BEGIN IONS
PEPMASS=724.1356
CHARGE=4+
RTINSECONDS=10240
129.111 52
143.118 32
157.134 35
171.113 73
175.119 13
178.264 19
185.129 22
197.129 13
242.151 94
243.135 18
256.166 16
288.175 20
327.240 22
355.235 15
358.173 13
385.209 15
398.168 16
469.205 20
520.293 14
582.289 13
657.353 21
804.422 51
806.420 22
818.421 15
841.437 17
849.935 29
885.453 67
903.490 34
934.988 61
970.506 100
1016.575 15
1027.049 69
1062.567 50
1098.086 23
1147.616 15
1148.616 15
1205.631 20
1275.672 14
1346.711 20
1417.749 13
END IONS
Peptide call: VAALEGGTAALAVASGHAAQMIVFHTIMR [99%]
Mods: none | Chemical formula: C127H209N37O36S2 | Mass error: +1.1 ppm | Explained intensity: 85% | Cleavages seen: 23 of 28 | From protein: Probable O-acetylhomoserine sulfhydrylase protein (RHE_CH01577, Q2K9V7) | Organism: Rhizobium etli | Neutral mass: 2892.513 Da | Residues whose order the peaks leave open: V1-A2, G16-H17, T26-M28
Fragment ions: 143.118 [a2], 157.134 [AL-CO internal], 171.113 [b2], 175.119 [y1], 185.129 [AL internal], 242.151 [b3], 243.135 [LE internal], 256.166 [AAL internal], 327.240 [a4], 355.235 [b4], 385.209 [AALE internal], 520.293 [y4], 657.353 [y5], 804.422 [y6], 806.420 [y14^2+], 841.437 [b10], 849.935 [y15^2+], 885.453 [y16^2+], 903.490 [y7], 934.988 [y17^2+], 970.506 [y18^2+], 1016.575 [y8], 1027.049 [y19^2+], 1062.567 [y20^2+], 1098.086 [y21^2+], 1147.616 [y9], 1148.616 [y22^2+], 1205.631 [y24^2+], 1275.672 [y10], 1346.711 [y11], 1417.749 [y12]

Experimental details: This sample is of Rhizobium etli CFN 42 origin. Sample conditions: strain: CFN42; material: free-living cells; setting: free-living culture; time: 6 h growth; medium: minimal medium with ammonium chloride and succinate. The proteins underwent trypsin digestion. Instrument = LTQ; fragmentation = HCD.